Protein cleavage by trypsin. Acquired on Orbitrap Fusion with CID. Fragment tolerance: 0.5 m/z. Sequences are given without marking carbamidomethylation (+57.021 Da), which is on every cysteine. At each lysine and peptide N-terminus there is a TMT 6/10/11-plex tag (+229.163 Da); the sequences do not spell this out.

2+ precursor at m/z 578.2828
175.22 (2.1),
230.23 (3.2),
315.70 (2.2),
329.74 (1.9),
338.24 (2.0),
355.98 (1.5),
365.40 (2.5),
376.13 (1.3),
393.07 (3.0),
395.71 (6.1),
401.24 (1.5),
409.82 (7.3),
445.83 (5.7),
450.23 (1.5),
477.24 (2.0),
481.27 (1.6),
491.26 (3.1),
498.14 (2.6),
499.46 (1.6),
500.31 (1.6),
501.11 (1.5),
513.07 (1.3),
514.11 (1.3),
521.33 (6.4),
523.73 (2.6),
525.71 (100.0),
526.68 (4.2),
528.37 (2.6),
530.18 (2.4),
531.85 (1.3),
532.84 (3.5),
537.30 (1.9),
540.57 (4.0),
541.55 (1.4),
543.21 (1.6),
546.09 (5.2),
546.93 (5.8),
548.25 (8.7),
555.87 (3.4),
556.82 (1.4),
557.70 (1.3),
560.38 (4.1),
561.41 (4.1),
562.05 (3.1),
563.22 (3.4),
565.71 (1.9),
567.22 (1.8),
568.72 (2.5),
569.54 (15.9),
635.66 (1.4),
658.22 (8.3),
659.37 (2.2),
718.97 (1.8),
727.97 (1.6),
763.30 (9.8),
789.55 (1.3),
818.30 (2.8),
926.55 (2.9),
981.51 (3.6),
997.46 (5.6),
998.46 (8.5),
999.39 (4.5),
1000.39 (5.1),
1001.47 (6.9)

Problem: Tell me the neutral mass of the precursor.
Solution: Computed: 1154.551 Da. Method: (m/z − 1.00728) × 2.

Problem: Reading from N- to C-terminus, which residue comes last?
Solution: Residue: arginine (R).

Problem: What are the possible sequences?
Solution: YGAHCYR (99%)

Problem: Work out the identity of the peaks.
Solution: precursor-H2O++ = 569.54 | y6 = 763.30 | b4 = 658.22 | b3 = 521.33 | b6 = 981.51 | b1 = 393.07 | b5 = 818.30 | y3 = 498.14 | a1 = 365.40 | b4 iso1 = 659.37 | y1 = 175.22

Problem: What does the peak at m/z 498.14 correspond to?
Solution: The m/z 498.14 peak is y3, meaning the last 3 residues (CYR), charge 1+.